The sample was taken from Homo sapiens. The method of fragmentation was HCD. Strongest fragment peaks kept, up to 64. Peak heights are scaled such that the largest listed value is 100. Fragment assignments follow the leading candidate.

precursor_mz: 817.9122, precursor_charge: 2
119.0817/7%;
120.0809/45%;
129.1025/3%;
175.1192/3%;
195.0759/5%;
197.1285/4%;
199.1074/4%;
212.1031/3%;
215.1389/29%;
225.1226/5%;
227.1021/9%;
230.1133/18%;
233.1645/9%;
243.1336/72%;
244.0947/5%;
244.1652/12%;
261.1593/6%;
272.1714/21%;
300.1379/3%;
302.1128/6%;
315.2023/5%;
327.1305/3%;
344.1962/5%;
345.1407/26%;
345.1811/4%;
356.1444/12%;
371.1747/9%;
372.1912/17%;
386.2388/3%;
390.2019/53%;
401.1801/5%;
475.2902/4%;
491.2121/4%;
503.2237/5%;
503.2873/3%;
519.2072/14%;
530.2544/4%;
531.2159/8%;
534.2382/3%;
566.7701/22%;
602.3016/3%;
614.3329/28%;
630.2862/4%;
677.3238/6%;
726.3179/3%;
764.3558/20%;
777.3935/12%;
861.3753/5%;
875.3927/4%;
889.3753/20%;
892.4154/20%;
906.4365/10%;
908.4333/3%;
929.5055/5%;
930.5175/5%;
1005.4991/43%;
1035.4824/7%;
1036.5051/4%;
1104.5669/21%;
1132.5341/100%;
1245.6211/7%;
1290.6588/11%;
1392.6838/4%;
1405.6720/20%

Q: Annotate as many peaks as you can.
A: 244.17 [y2 +PK]; 315.20 [y3 +A]; 386.24 [y4 +A]; 614.33 [y6 +PM]; 777.39 [y7 +Y]; 906.44 [y8 +E]; 1035.48 [y9 +E]; 1132.53 [y10 +P]; 566.77 [y10(2+)]; 1245.62 [y11 +L]; 1392.68 [y12 +F]; 243.13 [b2 +EL]; 390.20 [b3 +F]; 503.29 [b4 +L]; 129.10 [y1-H2O]; 225.12 [b2-H2O]; 372.19 [b3-H2O]; 215.14 [a2]; 475.29 [a4]; 199.11 [int. PE-CO]; 227.10 [int. PE]; 233.16 [int. LF-CO]; 261.16 [int. LF]; 300.14 [int. PMA]; 356.14 [int. PEE]; 371.17 [int. PMAA]; 519.21 [int. PEEY]; 120.08 [immonium F]

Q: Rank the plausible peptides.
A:
  ELFLPEEYPMAAPK: firm
Probably mixed in: TQDWVLQSFEEPR/2 at m/z 817.89, with 175.12 [y1]; 230.11 [b2]; 272.17 [y2]; 345.14 [b3]; 530.25 [y4]; 531.22 [b4]; 630.29 [b5]; 677.32 [y5]; 764.36 [y6]; 892.42 [y7]; 1005.50 [y8]; 1104.57 [y9]; 1405.67 [y11]